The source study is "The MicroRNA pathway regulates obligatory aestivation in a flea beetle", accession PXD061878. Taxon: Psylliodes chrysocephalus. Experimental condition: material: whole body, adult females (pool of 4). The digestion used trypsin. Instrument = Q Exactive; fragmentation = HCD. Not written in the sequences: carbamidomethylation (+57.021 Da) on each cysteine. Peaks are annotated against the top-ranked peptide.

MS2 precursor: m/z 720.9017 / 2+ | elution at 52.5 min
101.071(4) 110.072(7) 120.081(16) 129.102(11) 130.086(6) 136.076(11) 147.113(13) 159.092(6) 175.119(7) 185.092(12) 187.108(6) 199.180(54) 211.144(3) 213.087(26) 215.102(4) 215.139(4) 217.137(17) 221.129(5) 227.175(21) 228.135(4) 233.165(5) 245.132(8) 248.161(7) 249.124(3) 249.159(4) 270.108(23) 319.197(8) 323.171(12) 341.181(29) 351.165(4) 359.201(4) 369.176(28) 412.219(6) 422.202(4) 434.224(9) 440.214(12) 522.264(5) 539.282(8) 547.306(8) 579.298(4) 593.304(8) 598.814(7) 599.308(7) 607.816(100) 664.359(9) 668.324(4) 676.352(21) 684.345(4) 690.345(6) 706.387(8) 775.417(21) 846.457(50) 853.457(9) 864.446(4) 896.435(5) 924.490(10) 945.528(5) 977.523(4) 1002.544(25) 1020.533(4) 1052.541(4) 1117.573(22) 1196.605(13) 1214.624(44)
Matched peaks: y1 = 147.113, y2 = 248.161, y3 = 319.197, y4 = 434.224, y5 = 547.306, y6 = 676.352, y7 = 775.417, y8 = 846.457, y9 = 945.528, y10 = 1002.544, y11 = 1117.573, y12 = 1214.624, y12(2+) = 607.816, y13(2+) = 664.359, b2 = 227.175, y1-18 = 129.102, y1-17 = 130.086, y12-18 = 1196.605, y12-18(2+) = 598.814, y12-17(2+) = 599.308, a2 = 199.180, int. PD-28 = 185.092, int. LP = 211.144, int. PD = 213.087, int. GVA = 228.135, int. PDG = 270.108, int. PDGV = 369.176, int. PDGVA = 440.214, int. PDGVAV = 539.282
Leading candidate: ILPDGVAVELDATK
Match probability: 0.99
Calculated mass: 1439.7872 Da
Cleavages seen: 13 of 13
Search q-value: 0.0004
Taxon: Psylliodes chrysocephalus
Stretches of unproven order: none